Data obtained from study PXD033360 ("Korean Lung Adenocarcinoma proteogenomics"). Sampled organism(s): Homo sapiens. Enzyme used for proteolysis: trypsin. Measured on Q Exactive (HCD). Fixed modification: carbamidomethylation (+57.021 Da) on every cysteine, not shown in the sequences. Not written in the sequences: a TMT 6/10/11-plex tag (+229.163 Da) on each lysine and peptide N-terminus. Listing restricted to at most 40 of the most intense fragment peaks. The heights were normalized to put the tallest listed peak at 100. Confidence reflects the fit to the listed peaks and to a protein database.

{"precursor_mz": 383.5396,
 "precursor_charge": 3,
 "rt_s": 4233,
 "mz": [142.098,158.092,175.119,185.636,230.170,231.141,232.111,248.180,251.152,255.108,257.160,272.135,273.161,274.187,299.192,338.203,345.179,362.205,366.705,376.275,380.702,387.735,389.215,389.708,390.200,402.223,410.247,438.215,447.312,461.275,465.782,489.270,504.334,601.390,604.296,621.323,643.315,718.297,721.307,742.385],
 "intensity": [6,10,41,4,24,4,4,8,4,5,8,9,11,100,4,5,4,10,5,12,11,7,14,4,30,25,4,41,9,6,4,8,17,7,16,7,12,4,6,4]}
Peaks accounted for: y1 (175.119); y2 (274.187); y3 (389.215); y4²⁺ (273.161); b1 (390.200); b2 (489.270); b3 (604.296); b4²⁺ (380.702); b5²⁺ (438.215); y1-NH3 (158.092); y2-NH3 (257.160); y5-NH3 (643.315); b4-H2O (742.385); a1 (362.205); a2 (461.275); DR internal (272.135); cleaved tag (230.170)
Possible identities:
#1 CVDRDVR | 99%
Formula: C43[13C]4H82N15[15N]O15S | Error: -0.1 ppm | Bonds covered: 6 of 6 | Protein: Cold shock domain-containing protein E1 (CSDE1, O75534) | Species: Homo sapiens | Observed mass: 1147.597 Da | Stretches of unproven order: none